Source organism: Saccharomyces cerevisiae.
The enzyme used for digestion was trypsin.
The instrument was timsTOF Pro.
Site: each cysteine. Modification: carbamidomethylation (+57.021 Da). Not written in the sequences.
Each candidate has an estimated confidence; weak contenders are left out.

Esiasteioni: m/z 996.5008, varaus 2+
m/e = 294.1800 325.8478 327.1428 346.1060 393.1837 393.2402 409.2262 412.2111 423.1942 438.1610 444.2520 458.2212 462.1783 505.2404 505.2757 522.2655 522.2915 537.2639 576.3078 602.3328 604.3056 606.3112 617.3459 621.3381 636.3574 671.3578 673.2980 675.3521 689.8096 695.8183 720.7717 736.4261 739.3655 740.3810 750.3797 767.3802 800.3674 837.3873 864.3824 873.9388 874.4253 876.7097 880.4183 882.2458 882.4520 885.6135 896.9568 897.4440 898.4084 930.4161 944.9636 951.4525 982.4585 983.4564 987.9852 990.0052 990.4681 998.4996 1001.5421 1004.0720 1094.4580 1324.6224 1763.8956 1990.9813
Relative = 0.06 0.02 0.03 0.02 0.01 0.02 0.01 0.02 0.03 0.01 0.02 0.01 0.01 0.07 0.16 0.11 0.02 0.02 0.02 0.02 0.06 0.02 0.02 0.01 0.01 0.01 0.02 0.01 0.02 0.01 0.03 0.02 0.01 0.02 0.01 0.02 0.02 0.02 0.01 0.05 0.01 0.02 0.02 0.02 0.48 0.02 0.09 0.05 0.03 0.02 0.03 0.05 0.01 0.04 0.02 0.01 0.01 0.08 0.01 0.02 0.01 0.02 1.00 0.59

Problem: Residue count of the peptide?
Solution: Number of residues: 17.

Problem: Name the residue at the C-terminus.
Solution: Lysine (K)

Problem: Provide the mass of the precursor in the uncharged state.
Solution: 1990.987 Da, which is the difference m/z − 1.00728 multiplied by 2.

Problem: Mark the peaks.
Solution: y2 = 294.1800, y4 = 505.2757, y8 = 982.4585, y15 = 1763.8956, y15^2 = 882.4520, b4 = 423.1942, b5 = 522.2655, b6 = 621.3381, b7 = 750.3797, b8 = 897.4440, y15-17^2 = 873.9388, b5-17 = 505.2404, b6-17 = 604.3056, b8-17 = 880.4183, precursor-17^2 = 987.9852, int. PPVVE = 522.2915

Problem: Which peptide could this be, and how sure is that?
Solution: NNPPVVEFINESFPNFK
Confidence: fairly high
Competing matches: none

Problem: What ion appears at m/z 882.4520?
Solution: The ion observed at m/z 882.4520 is y15^2. It represents the last 15 residues (PPVVEFINESFPNFK), charge 2+.

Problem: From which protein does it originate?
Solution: Nucleotide exchange factor SIL1 (SIL1, Q08199), residues 206 to 222.

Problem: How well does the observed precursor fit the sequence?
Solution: Referenced to the computed m/z of 996.4967, the error is +4.1 ppm.

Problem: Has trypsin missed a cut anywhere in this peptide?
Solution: Count: 0.